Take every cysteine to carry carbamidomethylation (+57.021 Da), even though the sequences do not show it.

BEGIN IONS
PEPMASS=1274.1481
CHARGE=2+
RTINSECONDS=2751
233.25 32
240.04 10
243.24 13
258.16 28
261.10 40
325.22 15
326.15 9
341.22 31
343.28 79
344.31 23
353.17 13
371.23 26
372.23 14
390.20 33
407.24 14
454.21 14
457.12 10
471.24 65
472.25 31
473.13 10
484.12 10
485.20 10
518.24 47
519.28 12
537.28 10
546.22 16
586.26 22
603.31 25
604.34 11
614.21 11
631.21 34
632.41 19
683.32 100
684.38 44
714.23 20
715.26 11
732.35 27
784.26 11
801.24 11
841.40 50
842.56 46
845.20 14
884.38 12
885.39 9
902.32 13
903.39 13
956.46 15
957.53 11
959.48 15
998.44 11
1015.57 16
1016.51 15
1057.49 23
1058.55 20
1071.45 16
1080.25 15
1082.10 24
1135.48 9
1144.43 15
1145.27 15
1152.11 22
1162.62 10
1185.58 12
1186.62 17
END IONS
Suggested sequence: FLEQLTSTLEAEQTDGTPDKPVK (confident, 99%)
Modifications: none; Monoisotopic mass: 2546.2752 Da; Precursor error: +2.5 ppm; Share of listed intensity explained: 56%; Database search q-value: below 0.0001; Protein: HTH-type transcriptional regulator PchR (pchR, P40762); Protein's organism: Bacillus subtilis; Order not fixed by the main ion series: F1-L2, S7-E10, A11-E12, P21-K23
Fragment assignments: 233.25 a(2); 261.10 b(2); 325.22 y(3)-H2O; 343.28 y(3); 390.20 b(3); 454.21 y(4)-NH3; 471.24 y(4); 518.24 b(4); 519.28 b(4) isotope; 586.26 y(5); 603.31 a(5); 614.21 b(5)-NH3; 631.21 b(5); 683.32 y(6); 684.38 y(6) isotope; 714.23 b(6)-H2O; 732.35 b(6); 784.26 y(7); 841.40 y(8); 902.32 b(8)-H2O; 956.46 y(9); 957.53 y(9) isotope; 1015.57 b(9)-H2O or y(19)++; 1057.49 y(10); 1162.62 b(10); 1185.58 y(11)

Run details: The sample under study is from Bacillus subtilis subsp. subtilis NCIB 3610 = ATCC 6051 = DSM 10. The sample: strain: NCIB 3610; material: pellicle biofilm cells; time: 32 h. The proteins had been digested by trypsin. The method of fragmentation was HCD. Expect fragment mass errors of up to 0.5 m/z.